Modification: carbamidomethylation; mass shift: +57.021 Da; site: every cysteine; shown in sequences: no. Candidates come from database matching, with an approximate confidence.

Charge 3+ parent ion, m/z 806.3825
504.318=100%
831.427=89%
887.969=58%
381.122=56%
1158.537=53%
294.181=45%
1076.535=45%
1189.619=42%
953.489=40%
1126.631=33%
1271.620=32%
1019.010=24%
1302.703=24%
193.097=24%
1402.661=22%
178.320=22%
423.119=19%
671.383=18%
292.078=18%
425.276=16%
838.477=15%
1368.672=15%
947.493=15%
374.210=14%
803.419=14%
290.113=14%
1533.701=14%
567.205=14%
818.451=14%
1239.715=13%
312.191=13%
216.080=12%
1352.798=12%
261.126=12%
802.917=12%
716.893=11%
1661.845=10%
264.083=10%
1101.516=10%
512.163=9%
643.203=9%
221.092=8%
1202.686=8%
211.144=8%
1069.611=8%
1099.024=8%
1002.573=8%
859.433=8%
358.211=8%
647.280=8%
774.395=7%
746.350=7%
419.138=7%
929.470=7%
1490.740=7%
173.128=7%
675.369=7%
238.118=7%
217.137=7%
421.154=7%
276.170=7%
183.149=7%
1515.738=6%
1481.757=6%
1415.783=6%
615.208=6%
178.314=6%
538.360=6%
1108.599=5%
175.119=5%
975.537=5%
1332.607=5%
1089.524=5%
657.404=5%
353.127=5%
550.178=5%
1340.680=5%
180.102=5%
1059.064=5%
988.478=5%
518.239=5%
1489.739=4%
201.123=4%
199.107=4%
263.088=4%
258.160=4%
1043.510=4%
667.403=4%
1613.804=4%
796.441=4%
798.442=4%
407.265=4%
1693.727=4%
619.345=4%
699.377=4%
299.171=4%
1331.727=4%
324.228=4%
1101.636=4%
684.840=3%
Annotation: 294.181 = y2+; 407.265 = y3+; 504.318 = y4+; 619.345 = y5+; 1002.573 = y8+; 1101.636 = y9+; 1202.686 = y10+; 1331.727 = y11+; 716.893 = y12++; 802.917 = y14++; 1661.845 = y15+; 831.427 = y15++; 887.969 = y16++; 953.489 = y17++; 1019.010 = y18++; 1099.024 = y19++; 221.092 = b2+; 381.122 = b3+; 512.163 = b4+; 643.203 = b5+; 276.170 = y2-H2O+; 193.097 = a2+; 353.127 = a3+; 615.208 = a5+; 173.128 = internal TV-CO; 183.149 = internal PI-CO; 201.123 = internal TV; 211.144 = internal PI; 263.088 = internal MM; 264.083 = internal CM-CO; 292.078 = internal CM; 358.211 = internal PIF; 423.119 = internal CMM; 803.419 = y14++ 13C
Suggested sequence: GYCMMIGGDTETVNRLDPIFK
Estimated probability: 99%
Theoretical neutral mass: 2416.1225 Da
Explained intensity: 47%
Bonds covered: 15 of 20
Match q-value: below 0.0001
Order not fixed by the main ion series: G1-Y2, G8-D9, N14-L16, F20-K21

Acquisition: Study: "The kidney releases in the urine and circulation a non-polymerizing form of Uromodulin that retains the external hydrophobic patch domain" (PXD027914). Sample conditions: organism: Homo sapiens; method: Orbitrap Fusion Lumos, trypsin digest, EThcD. Proteolytic enzyme: trypsin. For these spectra the fragmentation method was HCD.